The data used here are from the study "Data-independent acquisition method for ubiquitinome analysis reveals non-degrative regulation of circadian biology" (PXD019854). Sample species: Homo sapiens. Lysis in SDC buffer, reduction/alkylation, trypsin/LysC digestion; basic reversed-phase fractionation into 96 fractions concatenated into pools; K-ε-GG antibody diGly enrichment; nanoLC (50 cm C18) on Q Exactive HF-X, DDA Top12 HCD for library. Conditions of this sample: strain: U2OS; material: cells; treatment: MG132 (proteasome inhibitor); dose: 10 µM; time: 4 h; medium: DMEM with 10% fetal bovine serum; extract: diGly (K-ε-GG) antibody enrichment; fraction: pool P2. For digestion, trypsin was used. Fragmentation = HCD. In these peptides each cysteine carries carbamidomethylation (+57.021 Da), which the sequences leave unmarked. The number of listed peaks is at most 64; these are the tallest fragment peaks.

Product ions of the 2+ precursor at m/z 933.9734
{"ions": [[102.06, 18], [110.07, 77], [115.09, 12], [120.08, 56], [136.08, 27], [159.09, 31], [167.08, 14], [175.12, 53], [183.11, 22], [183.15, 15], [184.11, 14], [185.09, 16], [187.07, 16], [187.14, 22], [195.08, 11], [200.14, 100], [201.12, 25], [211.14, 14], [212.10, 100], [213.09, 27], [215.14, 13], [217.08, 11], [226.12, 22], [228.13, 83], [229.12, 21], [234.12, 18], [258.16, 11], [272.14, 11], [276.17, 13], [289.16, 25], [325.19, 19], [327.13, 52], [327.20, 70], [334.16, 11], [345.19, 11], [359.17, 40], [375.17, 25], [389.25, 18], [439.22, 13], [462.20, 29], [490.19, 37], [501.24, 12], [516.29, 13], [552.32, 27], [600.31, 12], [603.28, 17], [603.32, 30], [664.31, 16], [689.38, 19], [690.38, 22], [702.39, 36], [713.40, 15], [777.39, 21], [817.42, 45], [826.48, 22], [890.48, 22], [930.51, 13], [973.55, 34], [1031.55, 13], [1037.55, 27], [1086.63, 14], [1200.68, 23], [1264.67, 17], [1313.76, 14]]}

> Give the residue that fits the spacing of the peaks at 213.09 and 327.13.
It works out to 114.04, which fits asparagine (N) (residue mass 114.04).

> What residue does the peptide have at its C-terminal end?
R, that is, arginine.

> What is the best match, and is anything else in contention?
  DPNYLNLFIIVM[Oxidation]ENR - very high, 99%

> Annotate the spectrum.
120.08 F immonium, 175.12 y1, 327.13 b3, 490.19 b4, 973.55 y8-CH4SO, 462.20 a4, 136.08 Y immonium, 1037.55 y8, 213.09 b2, 375.17 internal-PNY, 289.16 y2, 1200.68 y10-CH4SO, 890.48 y7, 826.48 y7-CH4SO, 777.39 y6, 102.06 E immonium, 1264.67 y10, 603.28 b5, 664.31 y5, 185.09 a2, 713.40 y6-CH4SO, 1313.76 y11-CH4SO, 1086.63 y9-CH4SO, 600.31 y5-CH4SO, 195.08 b2-H2O, 272.14 y2-NH3

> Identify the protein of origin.
Ubiquitin-protein ligase E3A (UBE3A, Q05086), residues 280 to 294.